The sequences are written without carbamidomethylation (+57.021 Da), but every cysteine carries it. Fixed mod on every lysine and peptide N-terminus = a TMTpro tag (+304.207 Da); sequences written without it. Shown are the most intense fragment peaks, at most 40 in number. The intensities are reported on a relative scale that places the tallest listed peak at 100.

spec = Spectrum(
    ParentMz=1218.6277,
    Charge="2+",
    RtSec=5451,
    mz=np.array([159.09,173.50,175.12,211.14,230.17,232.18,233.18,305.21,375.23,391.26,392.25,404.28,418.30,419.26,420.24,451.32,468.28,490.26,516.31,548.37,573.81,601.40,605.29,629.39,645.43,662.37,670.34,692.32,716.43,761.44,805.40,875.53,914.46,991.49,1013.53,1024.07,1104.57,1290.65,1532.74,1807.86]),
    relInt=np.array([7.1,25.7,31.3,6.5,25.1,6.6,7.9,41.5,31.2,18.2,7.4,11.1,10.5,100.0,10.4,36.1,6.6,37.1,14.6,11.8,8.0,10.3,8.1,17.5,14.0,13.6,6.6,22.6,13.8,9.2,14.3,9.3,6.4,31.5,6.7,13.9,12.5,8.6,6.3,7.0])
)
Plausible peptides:
1. NPLSTSNQWLWISDDTVR, 99%
Modifications: only the fixed ones | Elemental formula: C102[13C]7H167N27[15N]2O34 | Calculated mass: 2435.2406 Da | Error: +0.1 ppm | Matched intensity: 64% | Cleavages seen: 14 of 17 | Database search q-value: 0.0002 | From protein: Ubiquitin carboxyl-terminal hydrolase 30 (Usp30, D3ZPG5) | Protein's organism: Rattus norvegicus | Precursor neutral mass: 2435.241 Da | Order not fixed by the main ion series: T5-S6, N7-Q8, T16-V17
Interpreted peaks: {"W immonium": 159.09, "y1": 175.12, "int. PL": 211.14, "whole tag": 305.21, "y3": 375.23, "a1": 391.26, "b1": 419.26, "y4": 490.26, "b2": 516.31, "a3": 601.40, "y5": 605.29, "b3": 629.39, "y6": 692.32, "b4": 716.43, "y7": 805.40, "y8": 991.49, "y9": 1104.57, "y10": 1290.65, "y12": 1532.74, "y15": 1807.86}

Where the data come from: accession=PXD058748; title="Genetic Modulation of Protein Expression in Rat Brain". Sample organism: Rattus norvegicus. Sample details: material: whole brain. Peptides were produced with trypsin as the protease. The instrument was Orbitrap Fusion, and the fragmentation method was HCD.